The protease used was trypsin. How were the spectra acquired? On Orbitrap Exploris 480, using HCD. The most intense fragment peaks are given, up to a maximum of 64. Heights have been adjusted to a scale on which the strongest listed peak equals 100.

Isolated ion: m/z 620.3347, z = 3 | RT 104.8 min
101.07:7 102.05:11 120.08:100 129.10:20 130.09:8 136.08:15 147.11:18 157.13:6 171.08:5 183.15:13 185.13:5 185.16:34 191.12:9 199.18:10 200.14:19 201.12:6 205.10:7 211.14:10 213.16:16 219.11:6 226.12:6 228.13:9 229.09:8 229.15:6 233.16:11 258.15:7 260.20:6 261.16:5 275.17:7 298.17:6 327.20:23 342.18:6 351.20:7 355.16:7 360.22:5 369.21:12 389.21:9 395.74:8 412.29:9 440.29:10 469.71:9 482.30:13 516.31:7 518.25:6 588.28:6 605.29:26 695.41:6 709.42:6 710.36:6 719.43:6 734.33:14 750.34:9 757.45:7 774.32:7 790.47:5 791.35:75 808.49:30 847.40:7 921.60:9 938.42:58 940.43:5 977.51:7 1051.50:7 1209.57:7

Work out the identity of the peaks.
y1+ +K 147.11 | y2+ +Q 275.17 | y3+ +N 389.21 | y4+ +E 518.25 | y5+ +S 605.29 | y6+ +E 734.33 | y7+ +G 791.35 | y8+ +F 938.42 | y8++ 469.71 | y9+ +I 1051.50 | y11+ +SA 1209.57 | y13++ +PL 710.36 | b2+ +LV 213.16 | b3+ +N 327.20 | b4+ +I 440.29 | b8+ 808.49 | y1-H2O+ 129.10 | y1-NH3+ 130.09 | y2-NH3+ 258.15 | y7-NH3+ 774.32 | b8-H2O+ 790.47 | a2+ 185.16 | a4+ 412.29 | int(AI-CO) 157.13 | int(IP-CO) 183.15 | int(AI) 185.13 | int(NI-CO) 200.14 | int(LS) 201.12 | int(FG) 205.10 | int(IP) 211.14 | int(NI) 228.13 | int(IF-CO) 233.16 | int(IF) 261.16 | int(PLSA) 369.21 | int(PLSAI) 482.30 | imm. Q 101.07 | imm. E 102.05 | imm. F 120.08

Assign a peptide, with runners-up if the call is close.
LVNIPLSAIFGESENQK [high]

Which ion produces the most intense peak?
That peak, m/z 120.08, is imm. F: the immonium ion of phenylalanine.

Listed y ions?
y1, y2, y3, y4, y5, y6, y7, y8, y9, y11 and y13.